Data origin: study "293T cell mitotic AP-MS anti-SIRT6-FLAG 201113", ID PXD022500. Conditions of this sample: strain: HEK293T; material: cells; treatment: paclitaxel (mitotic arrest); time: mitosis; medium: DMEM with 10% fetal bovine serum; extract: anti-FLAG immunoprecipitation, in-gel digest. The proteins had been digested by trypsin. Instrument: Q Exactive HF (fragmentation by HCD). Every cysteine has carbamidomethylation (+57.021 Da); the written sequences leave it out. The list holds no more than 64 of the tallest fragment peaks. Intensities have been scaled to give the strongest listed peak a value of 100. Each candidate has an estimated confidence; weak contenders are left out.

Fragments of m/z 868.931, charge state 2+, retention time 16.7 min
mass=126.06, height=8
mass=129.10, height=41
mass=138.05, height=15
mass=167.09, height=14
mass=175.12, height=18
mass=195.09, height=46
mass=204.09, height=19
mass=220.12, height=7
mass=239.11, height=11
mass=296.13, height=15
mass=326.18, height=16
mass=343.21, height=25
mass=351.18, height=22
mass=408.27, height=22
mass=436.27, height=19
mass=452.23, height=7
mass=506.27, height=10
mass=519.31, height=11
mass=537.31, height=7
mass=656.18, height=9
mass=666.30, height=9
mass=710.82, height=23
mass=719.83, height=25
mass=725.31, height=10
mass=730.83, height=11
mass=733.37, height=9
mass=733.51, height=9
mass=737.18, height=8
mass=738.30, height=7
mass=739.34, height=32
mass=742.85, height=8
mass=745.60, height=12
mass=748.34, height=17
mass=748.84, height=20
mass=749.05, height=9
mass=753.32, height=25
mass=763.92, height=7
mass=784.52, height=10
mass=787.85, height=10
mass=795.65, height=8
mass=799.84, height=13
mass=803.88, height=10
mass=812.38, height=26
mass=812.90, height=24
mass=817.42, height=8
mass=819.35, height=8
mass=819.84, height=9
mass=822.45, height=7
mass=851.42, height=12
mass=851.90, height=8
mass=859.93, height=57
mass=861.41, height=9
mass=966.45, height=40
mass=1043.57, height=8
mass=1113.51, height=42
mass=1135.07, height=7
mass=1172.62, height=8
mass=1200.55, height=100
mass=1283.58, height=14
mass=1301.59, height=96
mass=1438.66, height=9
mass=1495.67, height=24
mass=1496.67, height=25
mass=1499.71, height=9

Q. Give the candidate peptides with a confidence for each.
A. LKGHTSFVNSCYPAR
Match confidence: 0.99

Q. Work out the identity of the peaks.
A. y10 = 1200.55 | y11 = 1301.59 | prec-18^2+ = 859.93 | int GH = 195.09 | y9 = 1113.51 | y8 = 966.45 | y13-18^2+ = 739.34 | y14^2+ = 812.38 | y12^2+ = 719.83 | y3 = 343.21 | y13 isotope = 1496.67 | y13 = 1495.67 | y12-18^2+ = 710.82 | a4 = 408.27 | y13^2+ isotope = 748.84 | b4 = 436.27 | y1 = 175.12 | y13^2+ = 748.34 | y3-17 = 326.18 | int GHT = 296.13 | y11-18 = 1283.58 | int GH-28 = 167.09 | int HT = 239.11 | b5-18 = 519.31 | y14-17^2+ = 803.88 | y4 = 506.27 | y12 = 1438.66 | y5 = 666.30 | b5 = 537.31

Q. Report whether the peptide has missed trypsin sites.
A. The enzyme failed to cut after K2, giving a count of 1.

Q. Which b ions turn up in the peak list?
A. b4 and b5.

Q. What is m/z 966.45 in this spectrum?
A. The peak at m/z 966.45 belongs to y8, i.e. the last 8 residues (VNSCYPAR), charge 1+.